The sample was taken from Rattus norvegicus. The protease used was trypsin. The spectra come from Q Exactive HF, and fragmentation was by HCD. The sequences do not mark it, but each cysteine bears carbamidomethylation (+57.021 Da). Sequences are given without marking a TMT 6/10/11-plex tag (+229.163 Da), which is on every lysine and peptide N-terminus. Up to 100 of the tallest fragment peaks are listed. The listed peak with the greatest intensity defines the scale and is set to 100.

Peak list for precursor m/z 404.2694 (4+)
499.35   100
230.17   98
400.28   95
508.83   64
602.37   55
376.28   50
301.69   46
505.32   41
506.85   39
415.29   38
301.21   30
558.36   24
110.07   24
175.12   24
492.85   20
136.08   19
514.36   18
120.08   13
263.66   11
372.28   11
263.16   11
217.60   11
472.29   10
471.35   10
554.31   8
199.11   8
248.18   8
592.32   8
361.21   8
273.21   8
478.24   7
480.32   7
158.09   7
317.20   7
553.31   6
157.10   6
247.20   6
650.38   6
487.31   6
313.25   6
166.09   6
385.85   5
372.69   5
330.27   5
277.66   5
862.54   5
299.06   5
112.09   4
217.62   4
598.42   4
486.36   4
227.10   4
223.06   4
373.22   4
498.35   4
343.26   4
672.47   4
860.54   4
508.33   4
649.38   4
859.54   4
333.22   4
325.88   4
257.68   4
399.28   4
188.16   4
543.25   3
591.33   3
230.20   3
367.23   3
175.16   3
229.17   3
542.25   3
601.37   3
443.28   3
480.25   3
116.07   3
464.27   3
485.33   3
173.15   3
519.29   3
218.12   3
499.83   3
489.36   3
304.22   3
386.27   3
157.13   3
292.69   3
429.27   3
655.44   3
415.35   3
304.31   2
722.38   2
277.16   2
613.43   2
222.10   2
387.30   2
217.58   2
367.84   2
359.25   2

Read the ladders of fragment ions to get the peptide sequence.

A precursor at m/z 404.2694 with charge 4+ means a neutral mass of 1613.048 Da.

y series (read from the C-terminus; start 19.018, water plus a proton):
y1 376.28: +357.26 = K(+229.16)
y2 505.32: +129.04 = E
y3 602.37: +97.05 = P
What is left from the last y ion to MH+: 1011.69 = a gap, not read here

b series | from N-terminus | start H+ (1.007):
b1 301.21: +300.20 = A with the terminal +229.16
b2 400.28: +99.07 = V
b3 499.35: +99.07 = V
b4 598.42: +99.07 = V
b5 655.44: +57.02 = G

b 655.44 plus y 602.37 differs from the neutral mass plus two protons by 357.25 = K(+229.16)

This spectrum was matched to AVVVGKPEK, which has a computed mass of 1613.048 Da.

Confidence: 99%
Assigned peaks: [(376.28, "y1 +K"), (505.32, "y2 +E"), (602.37, "y3 +P"), (301.69, "y3(2+)"), (480.32, "y4(2+) +K"), (508.83, "y5(2+) +G"), (558.36, "y6(2+) +V"), (301.21, "b1 +A"), (400.28, "b2 +V"), (499.35, "b3 +V"), (598.42, "b4 +V"), (655.44, "b5 +G"), (506.85, "b6(2+) +K"), (359.25, "y1-17"), (487.31, "y2-18"), (292.69, "y3-18(2+)"), (499.83, "y5-18(2+)"), (273.21, "a1"), (372.28, "a2"), (471.35, "a3"), (157.10, "int. VG"), (199.11, "int. PE-28"), (227.10, "int. PE"), (415.29, "int. GK"), (514.36, "int. VGK"), (230.17, "cleaved tag")]